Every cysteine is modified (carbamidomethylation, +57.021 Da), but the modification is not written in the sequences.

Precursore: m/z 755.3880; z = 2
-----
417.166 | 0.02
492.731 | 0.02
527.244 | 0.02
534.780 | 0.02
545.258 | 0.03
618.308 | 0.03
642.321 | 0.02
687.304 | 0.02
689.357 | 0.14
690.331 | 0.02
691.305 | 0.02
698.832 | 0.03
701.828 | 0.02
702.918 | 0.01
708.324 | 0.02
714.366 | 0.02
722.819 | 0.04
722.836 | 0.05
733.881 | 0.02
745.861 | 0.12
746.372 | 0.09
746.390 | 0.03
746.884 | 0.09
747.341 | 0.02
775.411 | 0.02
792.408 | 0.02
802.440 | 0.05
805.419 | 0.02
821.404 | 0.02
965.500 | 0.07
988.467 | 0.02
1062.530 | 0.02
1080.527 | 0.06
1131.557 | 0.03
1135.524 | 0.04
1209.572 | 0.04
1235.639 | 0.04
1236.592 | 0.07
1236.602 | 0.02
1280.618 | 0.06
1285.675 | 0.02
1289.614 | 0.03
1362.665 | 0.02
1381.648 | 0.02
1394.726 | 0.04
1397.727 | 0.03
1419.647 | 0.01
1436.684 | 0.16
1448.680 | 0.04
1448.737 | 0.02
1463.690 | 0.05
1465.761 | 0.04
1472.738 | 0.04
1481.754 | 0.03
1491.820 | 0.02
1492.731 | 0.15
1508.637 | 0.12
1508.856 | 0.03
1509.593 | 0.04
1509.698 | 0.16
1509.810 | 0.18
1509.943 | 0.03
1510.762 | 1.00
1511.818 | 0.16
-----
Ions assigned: 689.357 is y6+, 802.440 is y7+, 965.500 is y8+, 1080.527 is y9+, 1209.572 is y10+, 1280.618 is y11+, 1381.648 is y12+, 545.258 is b5+, 708.324 is b6+, 821.404 is b7+, 1135.524 is b10+, 1062.530 is y9-H2O+, 527.244 is b5-H2O+, 691.305 is b6-NH3+, 988.467 is b9-H2O+, 746.372 is parent-H2O++
Peptide candidates:
1. KTAEDYLGQEVTR (prob. 0.99)
Modifications: none
Calculated mass: 1508.7471 Da
Mass error: +9.5 ppm
Share of listed intensity explained: 18%
Cleavages seen: 8 of 12
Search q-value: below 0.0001
Protein: Chaperone protein DnaK (dnaK, A0A3M7LBM4)
Neutral mass: 1508.761 Da
Order not shown by the fragments: G8-E10, V11-R13

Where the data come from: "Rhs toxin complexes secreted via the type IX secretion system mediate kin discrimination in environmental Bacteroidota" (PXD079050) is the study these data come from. organism=Chryseobacterium nematophagum. The sample: material: culture supernatant (secreted proteins); time: overnight culture; extract: TCA precipitation. Digestion was done with trypsin. Measured on timsTOF HT.